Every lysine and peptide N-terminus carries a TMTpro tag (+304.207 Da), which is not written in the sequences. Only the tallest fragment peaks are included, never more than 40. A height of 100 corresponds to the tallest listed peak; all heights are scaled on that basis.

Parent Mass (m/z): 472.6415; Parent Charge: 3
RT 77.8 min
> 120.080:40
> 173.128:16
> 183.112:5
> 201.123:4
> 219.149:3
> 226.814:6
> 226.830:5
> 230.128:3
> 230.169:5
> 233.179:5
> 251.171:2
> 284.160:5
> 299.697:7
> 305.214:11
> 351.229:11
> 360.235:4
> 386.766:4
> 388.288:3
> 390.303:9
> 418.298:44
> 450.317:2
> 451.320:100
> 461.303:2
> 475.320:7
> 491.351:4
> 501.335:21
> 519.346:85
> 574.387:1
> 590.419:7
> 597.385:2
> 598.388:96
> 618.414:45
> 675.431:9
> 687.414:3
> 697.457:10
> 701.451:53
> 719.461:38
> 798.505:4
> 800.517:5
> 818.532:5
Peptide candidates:
1. LTVTVFK, probability 0.50
2. ITVTVFK, probability 0.50
Fragment annotation, assuming the first:
120.080	F immonium
173.128	TV-CO internal
183.112	TV-H2O internal
201.123	TV internal
299.697	y2²⁺
305.214	cleaved tag
390.303	a1
418.298	b1
451.320	y1
491.351	a2
501.335	b2-H2O
519.346	b2
590.419	a3
598.388	y2
618.414	b3
697.457	y3
701.451	b4-H2O
719.461	b4
798.505	y4
800.517	b5-H2O
818.532	b5

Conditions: For digestion, trypsin was used. Instrument used: Orbitrap Fusion Lumos.